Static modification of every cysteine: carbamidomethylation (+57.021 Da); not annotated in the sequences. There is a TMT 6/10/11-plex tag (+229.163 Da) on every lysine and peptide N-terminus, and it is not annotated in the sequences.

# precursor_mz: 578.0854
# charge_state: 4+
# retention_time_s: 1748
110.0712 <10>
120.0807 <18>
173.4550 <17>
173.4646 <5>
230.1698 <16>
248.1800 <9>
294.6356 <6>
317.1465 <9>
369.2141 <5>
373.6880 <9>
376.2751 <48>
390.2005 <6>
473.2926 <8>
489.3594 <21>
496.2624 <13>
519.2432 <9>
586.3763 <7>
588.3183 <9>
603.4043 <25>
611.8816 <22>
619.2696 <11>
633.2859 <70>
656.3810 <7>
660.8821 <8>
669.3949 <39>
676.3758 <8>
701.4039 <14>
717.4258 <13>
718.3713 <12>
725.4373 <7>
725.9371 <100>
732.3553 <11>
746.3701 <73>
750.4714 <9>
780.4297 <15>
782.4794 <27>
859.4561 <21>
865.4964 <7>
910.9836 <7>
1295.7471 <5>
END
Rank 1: CENLLLDKDFNIK
Assignment confidence: very high, 99%
Formula: C95[13C]12H176N21[15N]3O29S | Monoisotopic mass: 2308.3069 Da | Precursor mass error: +2.4 ppm | Matched intensity: 82% | Cleavages seen: 12 of 12 | From protein: Testis-specific serine/threonine-protein kinase 2 (TSSK2, Q96PF2) | Protein positions: 139-151 | Observed mass: 2308.312 Da | Order not shown by the fragments: none
Labelled peaks:
120.0807 F immonium
230.1698 intact tag
376.2751 y1
390.2005 b1
473.2926 internal DK
489.3594 y2
519.2432 b2
586.3763 y3-NH3
588.3183 internal DKD
603.4043 y3
611.8816 y6 2+
633.2859 b3
660.8821 y7-NH3 2+
669.3949 y7 2+
701.4039 internal LDKD
717.4258 y8-NH3 2+
718.3713 a4
725.9371 y8 2+
746.3701 b4
750.4714 y4
780.4297 b9 2+
782.4794 y9 2+
859.4561 b5
865.4964 y5
910.9836 b11 2+

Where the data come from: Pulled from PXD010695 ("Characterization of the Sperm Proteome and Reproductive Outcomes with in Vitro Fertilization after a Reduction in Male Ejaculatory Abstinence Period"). The sample under study is from Homo sapiens. Experimental condition: material: sperm from semen; clinical group: normal. The sample was digested using trypsin. Fragment spectra were generated by HCD and measured on Orbitrap Fusion.